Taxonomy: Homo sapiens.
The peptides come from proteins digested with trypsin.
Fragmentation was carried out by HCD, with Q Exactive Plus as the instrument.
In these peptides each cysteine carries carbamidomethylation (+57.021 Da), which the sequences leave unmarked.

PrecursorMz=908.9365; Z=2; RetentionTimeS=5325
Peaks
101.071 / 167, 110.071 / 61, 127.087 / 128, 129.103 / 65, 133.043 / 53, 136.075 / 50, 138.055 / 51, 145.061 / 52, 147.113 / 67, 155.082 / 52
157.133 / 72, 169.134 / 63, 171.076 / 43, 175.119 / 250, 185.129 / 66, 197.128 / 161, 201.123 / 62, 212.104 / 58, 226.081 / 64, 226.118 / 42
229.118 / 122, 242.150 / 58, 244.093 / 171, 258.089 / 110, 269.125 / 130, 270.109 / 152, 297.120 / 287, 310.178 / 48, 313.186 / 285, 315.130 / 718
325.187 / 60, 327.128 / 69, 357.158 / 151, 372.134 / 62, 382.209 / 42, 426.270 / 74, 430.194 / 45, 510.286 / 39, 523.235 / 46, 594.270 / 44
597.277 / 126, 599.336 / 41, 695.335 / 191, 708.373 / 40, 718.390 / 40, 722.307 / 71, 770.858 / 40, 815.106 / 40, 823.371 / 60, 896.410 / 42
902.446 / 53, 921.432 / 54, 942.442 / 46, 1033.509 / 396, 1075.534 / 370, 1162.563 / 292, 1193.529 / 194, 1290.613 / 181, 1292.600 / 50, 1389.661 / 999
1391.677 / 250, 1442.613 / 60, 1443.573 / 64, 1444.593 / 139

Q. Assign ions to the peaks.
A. 175.119: y1, 523.235: y4, 594.270: y5, 823.371: y7, 1033.509: y9, 1193.529: y10, 597.277: y10++, 1292.600: y11, 1389.661: y12, 695.335: y12++, 244.093: b2, 315.130: b3, 226.081: b2-H2O, 297.120: b3-H2O, 157.133: int. AL-CO, 169.134: int. PV-CO, 185.129: int. AL, 197.128: int. PV, 258.089: int. CP, 357.158: int. PVC, 101.071: Imm-Q, 133.043: Imm-C(cam)

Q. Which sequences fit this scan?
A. ENALPVCPITQATSCR - 0.99

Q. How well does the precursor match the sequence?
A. The calculated m/z comes out at 908.9377, for an error of -1.3 ppm.

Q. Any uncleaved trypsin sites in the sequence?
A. No missed cleavages.

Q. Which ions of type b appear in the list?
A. b2 and b3.